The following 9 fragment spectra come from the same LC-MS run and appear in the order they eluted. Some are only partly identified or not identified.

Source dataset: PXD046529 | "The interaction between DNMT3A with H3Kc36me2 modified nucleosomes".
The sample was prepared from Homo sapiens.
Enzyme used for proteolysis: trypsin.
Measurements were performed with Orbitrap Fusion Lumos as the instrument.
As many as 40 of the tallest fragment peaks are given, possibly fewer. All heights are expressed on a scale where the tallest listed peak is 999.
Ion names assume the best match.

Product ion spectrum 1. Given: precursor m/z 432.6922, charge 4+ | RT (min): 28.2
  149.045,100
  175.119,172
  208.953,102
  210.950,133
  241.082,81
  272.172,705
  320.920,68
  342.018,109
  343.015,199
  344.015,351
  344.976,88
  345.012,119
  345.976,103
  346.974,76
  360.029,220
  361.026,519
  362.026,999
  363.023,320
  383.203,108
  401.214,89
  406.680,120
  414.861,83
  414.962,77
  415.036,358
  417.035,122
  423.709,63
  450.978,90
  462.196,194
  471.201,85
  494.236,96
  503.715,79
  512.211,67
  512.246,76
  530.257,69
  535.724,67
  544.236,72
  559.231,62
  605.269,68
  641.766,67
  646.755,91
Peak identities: 175.119: y(1)+ +R, 272.172: y(2)+ +P, 401.214: y(3)+ +E, 530.257: y(4)+ +E, 241.082: b(2)+ +EE[-18.0106], 512.211: b(4)+ +DR, 406.680: b(7)++ +KDG, 471.201: b(8)++ +E, 535.724: b(9)++ +E, 383.203: y(3)-H2O+, 512.246: y(4)-H2O+, 462.196: b(8)-H2O++
Possible identities: {"EE[-18.0106]DRKDGEEQEEPR": "30%", "E[-18.0106]EDRKDGEEQEEPR": "30%", "EED[-18.0106]RKDGEEQEEPR": "20%", "EEDRKD[-18.0106]GEEQEEPR": "5%"}
Protein's organism: Homo sapiens

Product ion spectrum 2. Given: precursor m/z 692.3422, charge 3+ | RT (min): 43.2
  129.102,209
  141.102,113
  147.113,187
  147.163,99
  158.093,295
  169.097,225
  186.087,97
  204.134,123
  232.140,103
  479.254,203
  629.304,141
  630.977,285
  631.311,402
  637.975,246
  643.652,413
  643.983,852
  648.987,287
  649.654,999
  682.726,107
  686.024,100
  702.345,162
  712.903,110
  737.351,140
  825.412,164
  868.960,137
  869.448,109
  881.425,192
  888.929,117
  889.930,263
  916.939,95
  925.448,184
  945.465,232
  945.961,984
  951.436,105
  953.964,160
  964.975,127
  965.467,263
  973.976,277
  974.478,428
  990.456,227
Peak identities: 147.113: y(1)+ +K, 951.436: y(8)+, 825.412: y(14)++, 889.930: y(15)++ +E, 925.448: y(16)++ +A, 973.976: y(17)++ +P, 649.654: y(17)+++, 129.102: y(1)-H2O+, 881.425: y(15)-NH3++, 916.939: y(16)-NH3++, 964.975: y(17)-H2O++, 965.467: y(17)-NH3++, 974.478: y(17)++ isotope
Possible identities: {"GAPAEAGKEQK[+57.0215]ETNIESMK": "15%", "GAPAEAGK[+57.0215]EQKETNIESMK": "10%", "another sequence or form": "75%"}

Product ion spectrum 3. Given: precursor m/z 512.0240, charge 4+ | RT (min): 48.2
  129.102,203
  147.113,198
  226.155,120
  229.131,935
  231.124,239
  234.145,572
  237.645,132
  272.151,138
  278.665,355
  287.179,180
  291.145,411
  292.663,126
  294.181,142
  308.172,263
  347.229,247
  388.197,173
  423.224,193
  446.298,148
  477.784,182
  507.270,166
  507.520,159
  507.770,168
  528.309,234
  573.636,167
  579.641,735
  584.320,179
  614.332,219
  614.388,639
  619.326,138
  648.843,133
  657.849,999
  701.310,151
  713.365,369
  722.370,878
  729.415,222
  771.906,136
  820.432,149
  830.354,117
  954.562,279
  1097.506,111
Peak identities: 147.113: y(1)+ +K, 234.145: y(2)+ +S, 347.229: y(3)+ +I, 446.298: y(4)+ +V, 614.388: y(6)+ +PA, 729.415: y(7)+ +D, 954.562: y(9)+ +PK, 477.784: y(9)++, 528.309: y(10)++ +T, 614.332: y(12)++ +GD, 657.849: y(13)++ +S, 722.370: y(14)++ +E, 771.906: y(15)++ +V, 820.432: y(16)++ +P, 579.641: y(17)+++ +P, 308.172: b(2)+ +K[+42.0106]H, 129.102: y(1)-H2O+, 648.843: y(13)-H2O++, 291.145: b(2)-NH3+, 388.197: b(3)-NH3+, 584.320: b(5)-NH3+, 292.663: b(5)-NH3++, 713.365: b(6)-NH3+, 507.270: p-H2O++++, 507.520: p-NH3++++, 226.155: internal-PK, 294.181: internal-PPV, 423.224: internal-PPVE, 507.770: p-NH3++++ isotope
Possible identities: {"K[+42.0106]HPPVESGDTPKDPAVISK picked at isotope +1": "75%", "[+42.0106]-KHPPVESGDTPKDPAVISK picked at isotope +1": "25%"}
Protein's organism: Homo sapiens

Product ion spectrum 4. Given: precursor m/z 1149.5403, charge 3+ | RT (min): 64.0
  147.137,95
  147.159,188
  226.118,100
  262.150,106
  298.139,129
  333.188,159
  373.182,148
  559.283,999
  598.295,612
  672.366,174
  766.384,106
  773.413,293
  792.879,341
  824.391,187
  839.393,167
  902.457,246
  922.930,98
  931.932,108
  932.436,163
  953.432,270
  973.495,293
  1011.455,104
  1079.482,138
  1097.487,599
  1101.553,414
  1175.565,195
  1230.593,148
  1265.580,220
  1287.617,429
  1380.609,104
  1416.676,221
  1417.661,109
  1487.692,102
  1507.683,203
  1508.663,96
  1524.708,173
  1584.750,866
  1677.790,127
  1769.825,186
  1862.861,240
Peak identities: none made
Possible identities: none found

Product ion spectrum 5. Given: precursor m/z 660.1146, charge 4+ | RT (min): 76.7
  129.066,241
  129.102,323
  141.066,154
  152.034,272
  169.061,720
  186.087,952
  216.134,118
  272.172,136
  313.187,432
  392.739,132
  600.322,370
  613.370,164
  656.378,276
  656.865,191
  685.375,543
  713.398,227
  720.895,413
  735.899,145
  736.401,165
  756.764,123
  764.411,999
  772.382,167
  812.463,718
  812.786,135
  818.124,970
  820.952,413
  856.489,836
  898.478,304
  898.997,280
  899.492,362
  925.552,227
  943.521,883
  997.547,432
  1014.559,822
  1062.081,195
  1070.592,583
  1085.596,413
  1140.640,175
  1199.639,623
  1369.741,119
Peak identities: 856.489: y(7)+, 943.521: y(8)+ +S, 1014.559: y(9)+ +A, 1085.596: y(10)+ +A, 1199.639: y(11)+ +N, 600.322: y(11)++, 656.865: y(12)++ +I, 1369.741: y(13)+ +G, 685.375: y(13)++, 720.895: y(14)++ +A, 764.411: y(15)++ +S, 820.952: y(16)++ +L, 898.997: y(18)++ +GV, 1070.592: y(21)++ +PFV, 756.764: y(22)+++ +K, 818.124: y(24)+++ +PS, 186.087: b(2)+ +GQ, 898.478: b(9)+, 997.547: b(10)+ +V, 129.102: y(1)-H2O+, 1062.081: y(21)-NH3++, 169.061: b(2)-NH3+, 129.066: internal-AG, 216.134: internal-SK, 313.187: internal-PSK, 613.370: internal-PFVGVL, 656.378: internal-PSKPFV, 899.492: y(18)++ isotope
Possible identities: {"GQPSKPFVGVLSAGINAASPNK[+57.0215]ELAK": "50%", "GQPSKPFVGVLSAGINAASPNKE[+57.0215]LAK": "15%", "another sequence or form": "35%"}

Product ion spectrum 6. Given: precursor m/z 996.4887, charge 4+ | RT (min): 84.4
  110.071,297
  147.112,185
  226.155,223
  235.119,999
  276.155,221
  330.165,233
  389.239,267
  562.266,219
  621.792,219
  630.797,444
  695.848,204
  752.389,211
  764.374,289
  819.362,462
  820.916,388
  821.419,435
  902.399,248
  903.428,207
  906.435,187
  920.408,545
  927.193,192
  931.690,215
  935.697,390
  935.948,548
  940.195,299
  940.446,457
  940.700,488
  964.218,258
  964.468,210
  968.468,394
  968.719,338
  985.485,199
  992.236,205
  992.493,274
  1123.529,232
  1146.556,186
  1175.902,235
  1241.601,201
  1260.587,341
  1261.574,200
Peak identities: none made
Possible identities: no confident match

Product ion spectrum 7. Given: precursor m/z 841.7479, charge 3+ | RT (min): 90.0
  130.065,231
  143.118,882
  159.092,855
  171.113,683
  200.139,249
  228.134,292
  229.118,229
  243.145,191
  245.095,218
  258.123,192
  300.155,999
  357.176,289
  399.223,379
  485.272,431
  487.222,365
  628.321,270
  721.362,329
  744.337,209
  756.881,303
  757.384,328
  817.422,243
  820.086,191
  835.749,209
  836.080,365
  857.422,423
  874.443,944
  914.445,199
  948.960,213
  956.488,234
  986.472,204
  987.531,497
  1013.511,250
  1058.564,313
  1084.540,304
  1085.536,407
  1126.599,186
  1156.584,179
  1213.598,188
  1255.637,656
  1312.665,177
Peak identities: none made
Possible identities: no reliable match

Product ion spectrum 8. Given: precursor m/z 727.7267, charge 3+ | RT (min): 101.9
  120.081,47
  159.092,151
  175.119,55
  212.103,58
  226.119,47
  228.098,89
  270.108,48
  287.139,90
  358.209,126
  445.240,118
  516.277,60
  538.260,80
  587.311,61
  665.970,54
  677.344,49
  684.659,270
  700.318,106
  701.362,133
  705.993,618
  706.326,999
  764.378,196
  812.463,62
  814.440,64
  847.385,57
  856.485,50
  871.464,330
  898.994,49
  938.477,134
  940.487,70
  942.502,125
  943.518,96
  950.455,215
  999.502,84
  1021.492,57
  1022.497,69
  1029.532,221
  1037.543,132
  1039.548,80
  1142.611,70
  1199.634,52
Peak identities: 358.209: y(3)+ +PNK, 445.240: y(4)+ +S, 516.277: y(5)+ +A, 587.311: y(6)+ +A, 701.362: y(7)+ +N, 814.440: y(8)+ +I, 871.464: y(9)+ +G, 942.502: y(10)+ +A, 1029.532: y(11)+ +S, 1142.611: y(12)+ +L, 228.098: b(2)+ +[+42.0106]-GQ, 940.487: b(9)+, 1039.548: b(10)+ +V, 120.081: immonium F
Possible identities: {"[+42.0106]-GQPSKPFVGVLSAGINAASPNK": "80%", "GQPSK[+42.0106]PFVGVLSAGINAASPNK": "5%", "another sequence or form": "15%"}
Protein's organism: Escherichia coli

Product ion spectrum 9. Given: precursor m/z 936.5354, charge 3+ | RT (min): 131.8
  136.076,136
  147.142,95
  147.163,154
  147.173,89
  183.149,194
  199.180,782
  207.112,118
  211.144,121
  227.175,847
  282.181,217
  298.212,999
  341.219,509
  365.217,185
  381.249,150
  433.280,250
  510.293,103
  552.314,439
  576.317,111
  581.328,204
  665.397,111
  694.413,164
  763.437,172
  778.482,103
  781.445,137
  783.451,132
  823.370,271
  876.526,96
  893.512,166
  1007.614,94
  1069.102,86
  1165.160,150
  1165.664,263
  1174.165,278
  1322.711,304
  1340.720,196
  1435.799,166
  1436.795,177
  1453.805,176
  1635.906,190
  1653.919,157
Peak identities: none made
Possible identities: unknown